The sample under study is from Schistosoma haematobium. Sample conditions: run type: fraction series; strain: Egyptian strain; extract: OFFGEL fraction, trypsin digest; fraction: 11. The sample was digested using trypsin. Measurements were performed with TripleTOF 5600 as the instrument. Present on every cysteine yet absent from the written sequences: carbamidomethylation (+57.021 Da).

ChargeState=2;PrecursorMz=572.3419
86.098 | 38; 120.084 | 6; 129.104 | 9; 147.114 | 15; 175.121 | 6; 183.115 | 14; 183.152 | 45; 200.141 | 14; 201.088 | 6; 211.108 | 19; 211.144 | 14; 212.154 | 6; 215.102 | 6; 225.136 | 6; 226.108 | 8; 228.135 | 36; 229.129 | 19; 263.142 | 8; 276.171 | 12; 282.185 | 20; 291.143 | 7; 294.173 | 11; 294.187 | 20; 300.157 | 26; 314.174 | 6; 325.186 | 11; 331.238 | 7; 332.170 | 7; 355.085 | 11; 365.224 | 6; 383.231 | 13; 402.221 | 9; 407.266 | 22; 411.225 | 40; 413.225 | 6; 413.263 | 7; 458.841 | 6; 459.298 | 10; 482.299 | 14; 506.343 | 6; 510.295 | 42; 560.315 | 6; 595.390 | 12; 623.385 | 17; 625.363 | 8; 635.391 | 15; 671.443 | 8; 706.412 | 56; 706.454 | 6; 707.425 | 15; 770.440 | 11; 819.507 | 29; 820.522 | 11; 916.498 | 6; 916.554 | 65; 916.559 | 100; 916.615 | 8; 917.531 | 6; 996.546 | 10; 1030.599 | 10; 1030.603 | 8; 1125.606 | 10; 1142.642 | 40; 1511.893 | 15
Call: INPLAEVIFK - 0.99
Modified residues: none
Backbone bonds with an ion: 9 of 9
Fragment annotation: {"y1": 147.114, "y2": 294.187, "y3": 407.266, "y4": 506.343, "y5": 635.391, "y6": 706.412, "y7": 819.507, "y8": 916.554, "y9": 1030.599, "b2": 228.135, "b3": 325.186, "y1-H2O": 129.104, "y2-H2O": 276.171, "b2-NH3": 211.108, "a2": 200.141, "int PLA": 282.185, "int AEV": 300.157, "int LAE": 314.174, "int PLAE": 411.225, "int PLAEV": 510.295, "immonium L/I": 86.098, "immonium F": 120.084}